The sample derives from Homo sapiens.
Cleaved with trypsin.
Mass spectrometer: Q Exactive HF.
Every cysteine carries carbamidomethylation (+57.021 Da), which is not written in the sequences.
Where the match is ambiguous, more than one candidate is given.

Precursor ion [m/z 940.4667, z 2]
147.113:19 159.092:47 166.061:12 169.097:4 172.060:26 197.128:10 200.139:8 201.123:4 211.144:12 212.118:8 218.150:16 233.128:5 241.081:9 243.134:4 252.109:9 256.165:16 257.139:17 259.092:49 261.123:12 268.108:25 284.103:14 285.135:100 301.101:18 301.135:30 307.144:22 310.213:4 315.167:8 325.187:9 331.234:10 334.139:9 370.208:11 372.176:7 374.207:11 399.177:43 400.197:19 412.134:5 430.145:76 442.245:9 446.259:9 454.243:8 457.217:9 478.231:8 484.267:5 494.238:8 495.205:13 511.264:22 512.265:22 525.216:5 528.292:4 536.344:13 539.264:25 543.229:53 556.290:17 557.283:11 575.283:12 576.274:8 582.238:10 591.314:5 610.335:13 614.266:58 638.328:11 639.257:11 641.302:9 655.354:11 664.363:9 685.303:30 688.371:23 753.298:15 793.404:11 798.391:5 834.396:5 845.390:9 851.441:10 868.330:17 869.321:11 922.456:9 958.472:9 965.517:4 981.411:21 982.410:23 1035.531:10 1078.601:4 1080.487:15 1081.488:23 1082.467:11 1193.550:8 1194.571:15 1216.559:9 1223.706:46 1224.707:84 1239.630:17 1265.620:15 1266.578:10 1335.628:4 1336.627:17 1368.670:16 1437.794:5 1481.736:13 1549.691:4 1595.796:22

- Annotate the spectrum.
  147.113 -> y1+; 200.139 -> y2-H2O+; 201.123 -> y2-NH3+; 218.150 -> y2+; 257.139 -> a2+; 285.135 -> b2+; 331.234 -> y3+; 334.139 -> int. EGF; 372.176 -> int. LEE; 399.177 -> b3+; 446.259 -> y4+; 484.267 -> a4+; 494.238 -> int. HNLE; 512.265 -> b4+; 641.302 -> b5+; 664.363 -> y6+; 793.404 -> y7+; 798.391 -> y14++; 845.390 -> b7+; 922.456 -> y8+; 958.472 -> b8+; 1035.531 -> y9+; 1216.559 -> b10+; 1239.630 -> y11+; 1368.670 -> y12+; 1481.736 -> y13+; 1549.691 -> b13+; 1595.796 -> y14+

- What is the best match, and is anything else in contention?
  FHNLEGFLEEFADIAK
Est. probability: 99%

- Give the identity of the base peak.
  The peak at m/z 285.135 belongs to b2+, i.e. the first 2 residues (FH), charge 1+.

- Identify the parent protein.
  Chromodomain-helicase-DNA-binding protein 4 (CHD4, Q14839), residues 924 to 939.